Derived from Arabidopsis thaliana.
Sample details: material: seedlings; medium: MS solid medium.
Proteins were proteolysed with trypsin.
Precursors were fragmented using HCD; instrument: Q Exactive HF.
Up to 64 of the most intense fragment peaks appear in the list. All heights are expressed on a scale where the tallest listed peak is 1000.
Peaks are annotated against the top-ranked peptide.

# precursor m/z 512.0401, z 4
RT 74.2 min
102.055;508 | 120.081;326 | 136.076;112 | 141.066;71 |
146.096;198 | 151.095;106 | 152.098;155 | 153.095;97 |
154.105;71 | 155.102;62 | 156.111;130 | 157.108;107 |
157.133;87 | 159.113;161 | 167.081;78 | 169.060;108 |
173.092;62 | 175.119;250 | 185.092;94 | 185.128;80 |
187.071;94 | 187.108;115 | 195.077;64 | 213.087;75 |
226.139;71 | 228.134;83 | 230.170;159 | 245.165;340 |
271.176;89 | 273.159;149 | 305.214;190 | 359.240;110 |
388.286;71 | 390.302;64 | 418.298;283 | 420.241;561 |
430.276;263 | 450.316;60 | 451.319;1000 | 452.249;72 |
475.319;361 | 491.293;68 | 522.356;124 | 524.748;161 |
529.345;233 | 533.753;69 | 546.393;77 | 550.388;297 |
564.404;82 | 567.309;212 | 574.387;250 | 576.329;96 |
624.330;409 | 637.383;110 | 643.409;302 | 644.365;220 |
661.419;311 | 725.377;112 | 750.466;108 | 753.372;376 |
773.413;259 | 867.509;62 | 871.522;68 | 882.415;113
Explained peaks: [(451.319, "y1+ +K[TMTpro]"), (550.388, "y2+ +V"), (420.241, "b1+ +[TMTpro]-D"), (567.309, "b2+ +F"), (624.330, "b3+ +G"), (753.372, "b4+ +E"), (882.415, "b5+ +E"), (725.377, "a4+"), (102.055, "imm E"), (120.081, "imm F"), (305.214, "cleaved tag")]
Likeliest peptide: [TMTpro]-DFGEETTALNIVK[TMTpro]
Reliability: confident, 99%
Modifications: a TMTpro tag on the N-terminus and a TMTpro tag on K13
Monoisotopic mass: 2044.1338 Da
Backbone bonds with an ion: 7 of 12
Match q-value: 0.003
Source protein: Small ribosomal subunit protein eS12y (RPS12C, Q9SKZ3)
Position in protein: 126-138
Protein's organism: Arabidopsis thaliana
Measured neutral mass: 2044.131 Da
Order not shown by the fragments: T6-I11